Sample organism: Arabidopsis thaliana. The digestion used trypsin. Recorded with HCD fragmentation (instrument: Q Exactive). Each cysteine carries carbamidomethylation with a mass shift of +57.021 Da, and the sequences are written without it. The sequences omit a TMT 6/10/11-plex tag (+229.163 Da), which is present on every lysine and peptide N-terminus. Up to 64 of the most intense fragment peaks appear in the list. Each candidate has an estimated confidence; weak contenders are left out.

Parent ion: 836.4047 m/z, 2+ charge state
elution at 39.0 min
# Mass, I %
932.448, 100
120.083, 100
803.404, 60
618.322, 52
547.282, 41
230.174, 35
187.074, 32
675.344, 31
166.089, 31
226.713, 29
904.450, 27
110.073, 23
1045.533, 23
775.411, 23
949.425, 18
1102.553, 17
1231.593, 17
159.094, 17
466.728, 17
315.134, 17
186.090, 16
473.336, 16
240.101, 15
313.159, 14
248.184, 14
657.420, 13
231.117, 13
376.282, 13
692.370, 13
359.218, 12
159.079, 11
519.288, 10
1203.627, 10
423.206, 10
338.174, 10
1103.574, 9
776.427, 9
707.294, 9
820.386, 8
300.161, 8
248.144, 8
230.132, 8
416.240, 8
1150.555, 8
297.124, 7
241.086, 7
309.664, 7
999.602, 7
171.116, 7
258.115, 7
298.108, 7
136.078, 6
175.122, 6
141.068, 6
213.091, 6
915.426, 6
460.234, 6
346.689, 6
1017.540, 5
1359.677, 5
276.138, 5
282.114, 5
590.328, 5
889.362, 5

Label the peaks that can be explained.
y1 +F at 166.089 | y2 +F at 313.159 | b1 +E at 359.218 | b2 +G at 416.240 | b3 +M at 547.282 | b4 +A at 618.322 | b5 +G at 675.344 | b6 +Q at 803.404 | b7 +E at 932.448 | b8 +L at 1045.533 | b9 +G at 1102.553 | b10 +E at 1231.593 | y3-18 at 423.206 | b7-17 at 915.426 | a3 at 519.288 | a4 at 590.328 | a6 at 775.411 | a7 at 904.450 | a8 at 1017.540 | internal GE-28 at 159.079 | internal LG at 171.116 | internal GQ at 186.090 | internal GE at 187.074 | internal QE-18 at 240.101 | internal QF-28 at 248.144 | internal QE at 258.115 | internal QF at 276.138 | internal GQE-18 at 297.124 | internal ELG at 300.161 | internal GQE at 315.134 | imm(F) at 120.083 | cleaved tag at 230.174 | a6 13C at 776.427 | b9 13C at 1103.574

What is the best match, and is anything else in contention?
EGMAGQELGEQFF (firm, 99%)

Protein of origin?
Divinyl chlorophyllide a 8-vinyl-reductase, chloroplastic (DVR, Q1H537), residues 405 to 417; the same sequence is also encoded elsewhere (other genes: 1).